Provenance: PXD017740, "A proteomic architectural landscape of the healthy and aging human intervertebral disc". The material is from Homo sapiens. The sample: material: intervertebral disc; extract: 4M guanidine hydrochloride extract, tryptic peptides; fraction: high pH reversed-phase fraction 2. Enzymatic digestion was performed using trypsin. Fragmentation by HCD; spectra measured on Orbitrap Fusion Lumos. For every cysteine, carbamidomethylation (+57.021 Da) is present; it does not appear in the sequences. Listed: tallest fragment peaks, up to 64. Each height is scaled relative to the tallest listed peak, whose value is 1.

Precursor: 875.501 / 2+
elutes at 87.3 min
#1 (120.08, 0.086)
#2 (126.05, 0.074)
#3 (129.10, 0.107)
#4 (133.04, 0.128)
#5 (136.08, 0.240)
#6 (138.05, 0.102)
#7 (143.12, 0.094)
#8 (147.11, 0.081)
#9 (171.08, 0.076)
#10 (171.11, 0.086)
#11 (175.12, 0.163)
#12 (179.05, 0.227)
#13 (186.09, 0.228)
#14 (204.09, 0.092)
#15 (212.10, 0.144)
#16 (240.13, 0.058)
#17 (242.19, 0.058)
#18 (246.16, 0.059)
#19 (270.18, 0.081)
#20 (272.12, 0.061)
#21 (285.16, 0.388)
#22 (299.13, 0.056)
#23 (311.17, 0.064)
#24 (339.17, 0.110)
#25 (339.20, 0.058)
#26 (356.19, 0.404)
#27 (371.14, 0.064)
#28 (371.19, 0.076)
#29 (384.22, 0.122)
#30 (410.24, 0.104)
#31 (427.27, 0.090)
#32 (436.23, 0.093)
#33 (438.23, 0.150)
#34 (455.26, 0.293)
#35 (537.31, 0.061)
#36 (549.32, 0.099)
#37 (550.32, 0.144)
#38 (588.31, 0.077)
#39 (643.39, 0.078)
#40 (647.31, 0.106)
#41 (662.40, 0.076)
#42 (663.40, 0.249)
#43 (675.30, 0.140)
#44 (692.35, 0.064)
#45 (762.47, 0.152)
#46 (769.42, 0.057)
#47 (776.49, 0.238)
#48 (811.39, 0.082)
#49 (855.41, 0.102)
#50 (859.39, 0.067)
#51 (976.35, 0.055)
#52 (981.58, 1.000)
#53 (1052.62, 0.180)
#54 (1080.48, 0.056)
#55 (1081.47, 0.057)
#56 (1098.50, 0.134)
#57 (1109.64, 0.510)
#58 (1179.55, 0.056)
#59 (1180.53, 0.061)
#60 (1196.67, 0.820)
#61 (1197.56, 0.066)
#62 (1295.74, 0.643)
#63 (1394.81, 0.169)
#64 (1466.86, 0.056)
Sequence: ANVAVVSGAPLQGQLVAR (98%)
Theoretical neutral mass: 1748.9897 Da
Explained intensity: 60%
Measured neutral mass: 1748.987 Da
Order taken from the database: A1-N2, P10-Q12, G13-V16
Fragment annotation:
| m/z | ion |
|---|---|
| 981.58 | y9 |
| 1196.67 | y12 |
| 1295.74 | y13 |
| 1109.64 | y11 |
| 356.19 | b4 |
| 285.16 | b3 |
| 455.26 | b5 |
| 186.09 | b2 |
| 1052.62 | y10 |
| 1394.81 | y14 |
| 175.12 | y1 |
| 438.23 | b5-NH3 |
| 384.22 | internal NVAV |
| 339.17 | b4-NH3 |
| 410.24 | internal APLQ |
| 143.12 | internal VA-CO |
| 427.27 | a5 |
| 171.11 | internal VA |
| 270.18 | internal VAV |
| 643.39 | y6 |
| 537.31 | b6-NH3 |
| 246.16 | y2 |
| 339.20 | internal PLQ |
| 769.42 | b9 |